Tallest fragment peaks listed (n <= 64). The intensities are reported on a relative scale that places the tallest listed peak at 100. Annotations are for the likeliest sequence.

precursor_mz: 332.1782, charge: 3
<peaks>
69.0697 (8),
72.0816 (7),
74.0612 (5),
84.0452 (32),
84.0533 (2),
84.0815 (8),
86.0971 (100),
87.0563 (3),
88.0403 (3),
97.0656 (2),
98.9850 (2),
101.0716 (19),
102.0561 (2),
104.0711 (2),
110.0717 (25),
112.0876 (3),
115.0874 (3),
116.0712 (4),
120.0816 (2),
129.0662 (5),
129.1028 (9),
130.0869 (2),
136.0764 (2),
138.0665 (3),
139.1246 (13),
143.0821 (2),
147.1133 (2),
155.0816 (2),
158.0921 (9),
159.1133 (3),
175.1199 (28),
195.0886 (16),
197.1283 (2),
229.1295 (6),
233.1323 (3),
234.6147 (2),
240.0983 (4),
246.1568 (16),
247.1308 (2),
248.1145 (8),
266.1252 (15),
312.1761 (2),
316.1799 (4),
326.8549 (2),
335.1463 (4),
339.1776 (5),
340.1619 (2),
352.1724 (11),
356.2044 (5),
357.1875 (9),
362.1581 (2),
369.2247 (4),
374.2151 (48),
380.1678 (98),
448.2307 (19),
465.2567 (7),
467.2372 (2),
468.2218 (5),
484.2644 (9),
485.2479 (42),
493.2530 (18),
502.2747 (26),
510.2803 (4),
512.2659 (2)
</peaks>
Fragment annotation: 175.12 [y1 +R]; 246.16 [y2 +A]; 374.22 [y3 +Q]; 502.27 [y4 +Q]; 195.09 [b2 +HG]; 266.13 [b3 +A]; 380.17 [b4 +N]; 493.25 [b5 +I]; 247.13 [b5^2+]; 158.09 [y1-17]; 229.13 [y2-17]; 356.20 [y3-18]; 357.19 [y3-17]; 484.26 [y4-18]; 485.25 [y4-17]; 248.11 [b3-18]; 362.16 [b4-18]; 352.17 [a4]; 465.26 [a5]; 129.07 [internal-GA]; 84.05 [imm Q-17]; 86.10 [imm L/I]; 87.06 [imm N]; 101.07 [imm Q]; 110.07 [imm H]; 112.09 [imm R-17]
Proposed sequence: HGANIQQAR
Probability: 0.99
Modified residues: none
Explained intensity: 79%
Stretches of unproven order: H1-G2

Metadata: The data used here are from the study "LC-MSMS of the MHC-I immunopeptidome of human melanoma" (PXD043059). The biological material was derived from Homo sapiens. Conditions of this sample: extract: MHC class I immunoprecipitated peptides. Protease: none. What were the spectra measured on? orbitrap.